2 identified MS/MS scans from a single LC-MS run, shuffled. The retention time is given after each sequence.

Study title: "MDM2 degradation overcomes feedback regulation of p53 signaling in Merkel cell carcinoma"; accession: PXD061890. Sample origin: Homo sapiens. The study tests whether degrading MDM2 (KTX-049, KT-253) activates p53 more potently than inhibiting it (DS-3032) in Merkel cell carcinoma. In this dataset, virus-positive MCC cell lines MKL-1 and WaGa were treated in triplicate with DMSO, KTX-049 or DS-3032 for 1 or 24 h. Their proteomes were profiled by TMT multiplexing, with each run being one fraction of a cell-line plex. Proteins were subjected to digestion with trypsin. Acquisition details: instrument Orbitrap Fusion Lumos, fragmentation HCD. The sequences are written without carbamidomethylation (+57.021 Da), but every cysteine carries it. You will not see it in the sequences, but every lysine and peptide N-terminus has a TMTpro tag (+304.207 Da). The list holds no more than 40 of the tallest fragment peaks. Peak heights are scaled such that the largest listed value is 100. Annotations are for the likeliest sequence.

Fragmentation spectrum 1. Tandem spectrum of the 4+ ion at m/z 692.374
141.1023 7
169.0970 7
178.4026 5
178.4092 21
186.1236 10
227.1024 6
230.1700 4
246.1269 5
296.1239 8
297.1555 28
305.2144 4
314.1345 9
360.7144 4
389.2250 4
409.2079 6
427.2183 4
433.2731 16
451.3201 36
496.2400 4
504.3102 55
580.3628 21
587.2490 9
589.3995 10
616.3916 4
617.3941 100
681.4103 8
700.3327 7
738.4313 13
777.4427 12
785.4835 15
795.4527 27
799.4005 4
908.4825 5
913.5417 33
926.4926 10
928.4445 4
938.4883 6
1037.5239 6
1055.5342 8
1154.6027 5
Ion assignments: 451.3201 [y1+]; 580.3628 [y2+]; 681.4103 [y3+]; 738.4313 [y4+]; 795.4527 [y5+]; 926.4926 [y6+]; 1055.5342 [y7+]; 1154.6027 [y8+]; 433.2731 [b1+]; 504.3102 [b2+]; 617.3941 [b3+]; 785.4835 [b5+]; 913.5417 [b6+]; 360.7144 [y4-H2O++]; 777.4427 [y5-H2O+]; 389.2250 [y5-H2O++]; 908.4825 [y6-H2O+]; 1037.5239 [y7-H2O+]; 589.3995 [a3+]; 141.1023 [internal PA-CO]; 169.0970 [internal PA]; 227.1024 [internal PE]; 296.1239 [internal PES-H2O]; 297.1555 [internal PAQ]; 314.1345 [internal PES]; 427.2183 [internal PESL]; 587.2490 [internal PESLC]; 700.3327 [internal PESLCI]; 305.2144 [tag ion]
Suggested sequence: QALPAQPESLCIVEMGGTEK
Conf.: 0.99
RT: 58.1 min

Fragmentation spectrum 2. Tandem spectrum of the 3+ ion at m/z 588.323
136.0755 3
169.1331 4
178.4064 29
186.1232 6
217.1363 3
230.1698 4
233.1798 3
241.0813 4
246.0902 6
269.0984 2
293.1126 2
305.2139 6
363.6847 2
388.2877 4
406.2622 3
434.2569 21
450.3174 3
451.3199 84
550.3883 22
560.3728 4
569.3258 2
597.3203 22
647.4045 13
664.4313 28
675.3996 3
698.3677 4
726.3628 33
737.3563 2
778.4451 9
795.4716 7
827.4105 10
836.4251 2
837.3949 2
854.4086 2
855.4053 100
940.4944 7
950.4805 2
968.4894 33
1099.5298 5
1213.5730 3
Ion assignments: 451.3199 [y1+]; 550.3883 [y2+]; 664.4313 [y3+]; 795.4716 [y4+]; 434.2569 [b1+]; 597.3203 [b2+]; 726.3628 [b3+]; 855.4053 [b4+]; 968.4894 [b5+]; 1099.5298 [b6+]; 1213.5730 [b7+]; 647.4045 [y3-NH3+]; 778.4451 [y4-NH3+]; 837.3949 [b4-H2O+]; 950.4805 [b5-H2O+]; 406.2622 [a1+]; 569.3258 [a2+]; 698.3677 [a3+]; 827.4105 [a4+]; 940.4944 [a5+]; 246.0902 [internal MN]; 293.1126 [internal YQ[Deamidated]]; 136.0755 [Y immonium]; 305.2139 [tag ion]
Suggested sequence: EYQ[Deamidated]ELMNVK
Conf.: 0.99
RT: 41.1 min